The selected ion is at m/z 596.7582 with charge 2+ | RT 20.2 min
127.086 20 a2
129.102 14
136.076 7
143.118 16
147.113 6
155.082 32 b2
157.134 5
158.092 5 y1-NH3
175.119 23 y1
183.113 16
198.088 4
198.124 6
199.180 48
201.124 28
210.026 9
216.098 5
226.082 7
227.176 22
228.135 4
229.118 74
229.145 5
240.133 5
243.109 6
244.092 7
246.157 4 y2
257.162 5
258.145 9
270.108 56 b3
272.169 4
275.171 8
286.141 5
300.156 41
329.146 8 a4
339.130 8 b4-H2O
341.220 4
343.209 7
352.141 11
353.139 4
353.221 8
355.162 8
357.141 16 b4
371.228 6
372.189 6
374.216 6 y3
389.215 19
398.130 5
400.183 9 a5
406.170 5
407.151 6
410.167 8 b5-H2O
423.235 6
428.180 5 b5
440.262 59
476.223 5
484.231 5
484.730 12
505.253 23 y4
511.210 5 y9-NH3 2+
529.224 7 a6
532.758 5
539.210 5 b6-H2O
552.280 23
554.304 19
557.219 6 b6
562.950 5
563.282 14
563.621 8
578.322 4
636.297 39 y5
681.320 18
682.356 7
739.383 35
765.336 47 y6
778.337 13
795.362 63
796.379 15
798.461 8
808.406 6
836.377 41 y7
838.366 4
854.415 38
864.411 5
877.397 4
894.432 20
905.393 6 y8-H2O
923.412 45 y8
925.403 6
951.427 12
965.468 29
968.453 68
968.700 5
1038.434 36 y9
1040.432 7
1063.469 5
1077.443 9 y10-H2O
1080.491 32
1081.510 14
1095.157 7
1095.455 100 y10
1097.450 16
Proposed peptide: PGDSAEMMQAR (very high)
Monoisotopic mass: 1191.5012 Da; Explained intensity: 35%; Protein match: 23S rRNA (guanine(745)-N(1))-methyltransferase (rlmA, P36999); Position in protein: 48-58; Species: Escherichia coli; Measured neutral mass: 1191.502 Da; Specificity: one end was not made by the enzyme; Stretches of unproven order: none

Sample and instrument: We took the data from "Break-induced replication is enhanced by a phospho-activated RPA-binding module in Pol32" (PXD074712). Organisms in this study: Escherichia coli and Saccharomyces cerevisiae. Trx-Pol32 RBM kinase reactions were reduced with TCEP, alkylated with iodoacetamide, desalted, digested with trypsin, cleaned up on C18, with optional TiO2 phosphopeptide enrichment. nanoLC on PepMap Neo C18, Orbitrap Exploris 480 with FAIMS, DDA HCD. Recorded for this sample: material: recombinant Trx-Pol32 RBM (aa 248-264) fusion protein expressed in E. coli; treatment: in vitro kinase reaction with TAP-tagged Cdc7. The sample was digested using trypsin. Acquisition: HCD on Orbitrap Exploris 480.